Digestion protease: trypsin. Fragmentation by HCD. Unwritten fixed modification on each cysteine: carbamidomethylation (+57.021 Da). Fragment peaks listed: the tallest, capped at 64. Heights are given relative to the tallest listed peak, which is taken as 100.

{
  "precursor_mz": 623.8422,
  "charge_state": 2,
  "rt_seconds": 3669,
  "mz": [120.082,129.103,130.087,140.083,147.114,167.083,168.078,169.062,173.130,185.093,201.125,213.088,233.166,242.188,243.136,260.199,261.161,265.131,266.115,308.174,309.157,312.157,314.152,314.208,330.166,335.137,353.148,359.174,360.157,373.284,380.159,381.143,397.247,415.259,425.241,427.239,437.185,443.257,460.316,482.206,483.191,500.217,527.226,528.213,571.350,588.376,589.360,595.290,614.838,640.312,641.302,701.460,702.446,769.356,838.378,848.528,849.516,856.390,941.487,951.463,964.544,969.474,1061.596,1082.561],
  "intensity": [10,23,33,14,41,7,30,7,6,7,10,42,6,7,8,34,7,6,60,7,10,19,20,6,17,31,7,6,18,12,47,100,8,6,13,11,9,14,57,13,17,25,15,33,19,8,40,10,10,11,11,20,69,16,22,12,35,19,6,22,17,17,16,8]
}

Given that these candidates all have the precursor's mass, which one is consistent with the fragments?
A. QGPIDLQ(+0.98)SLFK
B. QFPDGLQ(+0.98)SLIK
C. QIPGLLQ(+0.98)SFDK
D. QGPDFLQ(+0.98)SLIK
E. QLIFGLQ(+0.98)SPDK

Option D, QGPDFLQ(+0.98)SLIK. b and y ions that find a matching peak: 3 for A, 6 for B, 1 for C, 9 for D and 1 for E.

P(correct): 99%
Interpreted peaks:
120.08  immonium F
129.10  y1-H2O
130.09  y1-NH3
147.11  y1
168.08  b2-H2O
169.06  b2-NH3
173.13  int SL-CO
185.09  int PD-CO
201.13  int SL
213.09  int PD
233.17  int FL-CO
242.19  y2-H2O
243.14  int LQ(+0.98)
260.20  y2
261.16  int FL
265.13  b3-H2O
266.12  b3-NH3
312.16  int LQ(+0.98)S-H2O
314.21  int SLI
330.17  int LQ(+0.98)S
360.16  int PDF
373.28  y3
380.16  b4-H2O
381.14  b4-NH3
460.32  y4
527.23  b5-H2O
528.21  b5-NH3
571.35  y5-H2O
589.36  y5
614.84  precursor-H2O++
640.31  b6-H2O
641.30  b6-NH3
702.45  y6
769.36  b7-H2O
849.52  y7
856.39  b8-H2O
964.54  y8
969.47  b9-H2O
1061.60  y9
1082.56  b10-H2O